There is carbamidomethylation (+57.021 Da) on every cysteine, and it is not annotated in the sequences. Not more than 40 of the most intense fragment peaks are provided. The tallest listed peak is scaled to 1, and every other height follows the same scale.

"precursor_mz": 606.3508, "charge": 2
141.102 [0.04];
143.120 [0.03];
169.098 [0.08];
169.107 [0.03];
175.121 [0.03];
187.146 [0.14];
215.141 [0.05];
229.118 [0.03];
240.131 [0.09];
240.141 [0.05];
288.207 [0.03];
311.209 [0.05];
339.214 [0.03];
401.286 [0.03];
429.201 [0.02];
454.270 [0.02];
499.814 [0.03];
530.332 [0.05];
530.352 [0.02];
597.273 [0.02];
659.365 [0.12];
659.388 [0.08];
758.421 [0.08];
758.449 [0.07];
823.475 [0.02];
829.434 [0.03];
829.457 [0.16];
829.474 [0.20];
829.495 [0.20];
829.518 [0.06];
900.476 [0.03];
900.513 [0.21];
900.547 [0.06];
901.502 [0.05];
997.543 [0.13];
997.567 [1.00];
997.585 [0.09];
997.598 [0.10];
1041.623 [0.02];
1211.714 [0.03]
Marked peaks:
ion	m/z
y1	175.12
y2	288.21
y3	401.29
y4	530.33
y5	659.37
y6	758.45
y7	829.47
y8	900.51
y9	997.57
b2	215.14
b5	454.27
a2	187.15
internal PA-28	141.10
internal PA	169.10
internal VE	229.12
internal AVEE	429.20
What it could be:
1) TLPAAVEELLR: near certain, 99%
Modified residues: none | Elemental formula: C54H94N14O17 | Theoretical neutral mass: 1210.6921 Da | Error: -4.2 ppm | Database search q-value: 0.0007 | From protein: Major vault protein (TcWFU_009919, A0ABR4QJ76) | Residues: 404-414 | Precursor neutral mass: 1210.687 Da

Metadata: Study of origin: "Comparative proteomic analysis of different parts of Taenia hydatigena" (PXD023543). Species of origin: Taenia hydatigena. The study compares the proteomes of two parts of the larval cyst (Cysticercus tenuicollis) of the canine tapeworm Taenia hydatigena: the scolex (CS) and the cyst without the scolex (CWS). The cysts were collected from the mesentery of slaughtered sheep and profiled by label-free LC-MS/MS, with selected proteins validated by Western blotting. Enzymatic digestion was performed using trypsin. The instrument used was TripleTOF 5600.